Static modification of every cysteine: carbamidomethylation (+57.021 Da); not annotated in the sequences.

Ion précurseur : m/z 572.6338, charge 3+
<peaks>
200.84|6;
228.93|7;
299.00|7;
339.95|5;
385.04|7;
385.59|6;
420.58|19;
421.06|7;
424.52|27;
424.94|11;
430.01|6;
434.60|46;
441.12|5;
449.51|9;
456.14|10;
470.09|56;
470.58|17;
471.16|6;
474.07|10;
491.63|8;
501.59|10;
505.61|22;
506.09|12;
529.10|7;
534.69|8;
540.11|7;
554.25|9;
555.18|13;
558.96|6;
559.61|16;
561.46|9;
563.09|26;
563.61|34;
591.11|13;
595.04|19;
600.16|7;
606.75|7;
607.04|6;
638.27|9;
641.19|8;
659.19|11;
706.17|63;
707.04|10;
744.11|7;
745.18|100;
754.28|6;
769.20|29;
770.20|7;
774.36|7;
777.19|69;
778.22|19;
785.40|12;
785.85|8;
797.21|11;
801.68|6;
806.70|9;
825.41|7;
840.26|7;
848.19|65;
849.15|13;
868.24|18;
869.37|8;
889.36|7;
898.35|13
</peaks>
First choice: LGKPLEMVAADSEVEK, 99%
Modified residues: none; Molecular formula: C74H126N18O26S; Monoisotopic mass: 1714.8811 Da; Backbone bonds with an ion: 10 of 15; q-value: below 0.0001
Matched peaks: {"y(7)": 777.19, "y(8)": 848.19, "y(6)": 706.17, "b(9)++": 470.09, "b(8)++": 434.60, "b(11)++": 563.61, "b(7)": 769.20, "y(8)++": 424.52, "b(10)++": 505.61, "y(7) M+1": 778.22, "b(8)": 868.24, "y(5)": 591.11, "y(8) M+1": 849.15, "b(15)++": 785.40, "y(6) M+1": 707.04, "y(9)++": 474.07, "b(11)-H2O++": 554.25, "b(6)": 638.27, "b(8) M+1": 869.37, "b(3)": 299.00, "b(12)++": 606.75, "b(7) M+1": 770.20, "b(7)++": 385.04, "y(15)++": 801.68}

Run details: Derived from Rhizobium cf. leguminosarum. Sample conditions: material: whole cell lysate; treatment: sulfoquinovose. The peptides come from proteins digested with trypsin. Measured on LTQ Orbitrap Elite (CID). Expect fragment mass errors of up to 0.5 m/z.